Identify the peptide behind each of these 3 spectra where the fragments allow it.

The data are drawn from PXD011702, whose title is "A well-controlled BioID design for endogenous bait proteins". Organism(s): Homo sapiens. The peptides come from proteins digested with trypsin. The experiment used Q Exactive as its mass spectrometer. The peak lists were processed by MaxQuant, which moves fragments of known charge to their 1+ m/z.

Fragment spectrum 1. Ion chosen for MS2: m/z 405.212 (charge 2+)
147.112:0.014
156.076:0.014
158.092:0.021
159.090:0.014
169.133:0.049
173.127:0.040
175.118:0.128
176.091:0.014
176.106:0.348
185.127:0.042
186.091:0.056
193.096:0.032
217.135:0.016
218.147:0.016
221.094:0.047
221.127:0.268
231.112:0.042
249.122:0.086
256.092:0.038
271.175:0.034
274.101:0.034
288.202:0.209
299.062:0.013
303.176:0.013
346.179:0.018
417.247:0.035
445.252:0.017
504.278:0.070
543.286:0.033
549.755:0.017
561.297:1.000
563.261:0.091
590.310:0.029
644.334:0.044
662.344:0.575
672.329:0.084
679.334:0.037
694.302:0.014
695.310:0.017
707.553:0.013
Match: FTGSEIR [almost certain]
Explained peaks: y1-NH3 at 158.09; y1 at 175.12; a2 at 221.13; b2-H2O at 231.11; b2 at 249.12; GSE-H2O internal at 256.09; y2-NH3 at 271.18; GSE internal at 274.10; y2 at 288.20; y3 at 417.25; y4 at 504.28; y5-H2O at 543.29; y5 at 561.30; y6-H2O at 644.33; y6 at 662.34

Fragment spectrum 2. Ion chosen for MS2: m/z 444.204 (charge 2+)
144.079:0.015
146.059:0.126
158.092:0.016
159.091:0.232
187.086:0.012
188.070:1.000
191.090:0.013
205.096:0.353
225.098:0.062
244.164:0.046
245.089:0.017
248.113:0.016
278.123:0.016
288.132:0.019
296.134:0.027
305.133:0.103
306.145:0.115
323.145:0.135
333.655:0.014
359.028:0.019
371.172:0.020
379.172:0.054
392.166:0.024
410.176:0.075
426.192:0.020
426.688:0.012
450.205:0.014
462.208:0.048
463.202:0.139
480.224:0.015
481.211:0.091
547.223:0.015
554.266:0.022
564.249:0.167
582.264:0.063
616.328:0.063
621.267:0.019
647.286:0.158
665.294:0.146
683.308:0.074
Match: no confident match

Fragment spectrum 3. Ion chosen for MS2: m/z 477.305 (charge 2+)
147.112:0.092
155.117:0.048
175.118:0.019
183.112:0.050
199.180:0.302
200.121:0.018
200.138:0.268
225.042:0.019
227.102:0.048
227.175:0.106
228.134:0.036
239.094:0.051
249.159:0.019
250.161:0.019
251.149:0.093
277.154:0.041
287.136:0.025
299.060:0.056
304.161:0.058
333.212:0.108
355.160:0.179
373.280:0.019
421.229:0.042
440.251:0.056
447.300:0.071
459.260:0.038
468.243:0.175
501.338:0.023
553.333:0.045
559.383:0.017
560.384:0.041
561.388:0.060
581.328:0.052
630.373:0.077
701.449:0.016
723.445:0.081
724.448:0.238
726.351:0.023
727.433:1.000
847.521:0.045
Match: LLPEQLIK [more likely than not]
Explained peaks: y1 at 147.11; a2 at 199.18; PE internal at 227.10; b2 at 227.18; PEQ internal at 355.16; y3 at 373.28; LPEQ internal at 468.24; y4 at 501.34; a5 at 553.33; b5 at 581.33; y6 at 727.43